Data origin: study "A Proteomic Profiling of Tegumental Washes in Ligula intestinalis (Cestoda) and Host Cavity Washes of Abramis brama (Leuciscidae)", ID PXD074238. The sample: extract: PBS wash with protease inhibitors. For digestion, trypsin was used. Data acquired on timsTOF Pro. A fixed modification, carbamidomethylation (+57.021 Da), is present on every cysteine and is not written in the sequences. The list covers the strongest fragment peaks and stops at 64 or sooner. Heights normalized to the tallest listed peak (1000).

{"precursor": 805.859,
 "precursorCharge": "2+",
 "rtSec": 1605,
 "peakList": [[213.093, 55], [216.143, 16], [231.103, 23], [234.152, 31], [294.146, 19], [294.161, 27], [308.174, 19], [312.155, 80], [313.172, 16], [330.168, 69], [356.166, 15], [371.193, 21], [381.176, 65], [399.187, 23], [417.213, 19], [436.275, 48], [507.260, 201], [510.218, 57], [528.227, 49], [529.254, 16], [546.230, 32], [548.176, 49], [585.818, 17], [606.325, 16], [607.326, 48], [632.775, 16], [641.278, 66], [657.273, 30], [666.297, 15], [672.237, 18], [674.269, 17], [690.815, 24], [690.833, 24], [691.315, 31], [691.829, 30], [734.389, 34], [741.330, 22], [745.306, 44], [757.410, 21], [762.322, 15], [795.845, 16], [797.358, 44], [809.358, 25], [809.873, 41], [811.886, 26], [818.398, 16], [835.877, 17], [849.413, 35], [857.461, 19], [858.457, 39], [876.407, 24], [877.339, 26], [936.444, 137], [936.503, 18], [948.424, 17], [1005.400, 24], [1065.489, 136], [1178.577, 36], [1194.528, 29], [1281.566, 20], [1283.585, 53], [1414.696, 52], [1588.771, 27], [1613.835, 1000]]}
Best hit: unidentified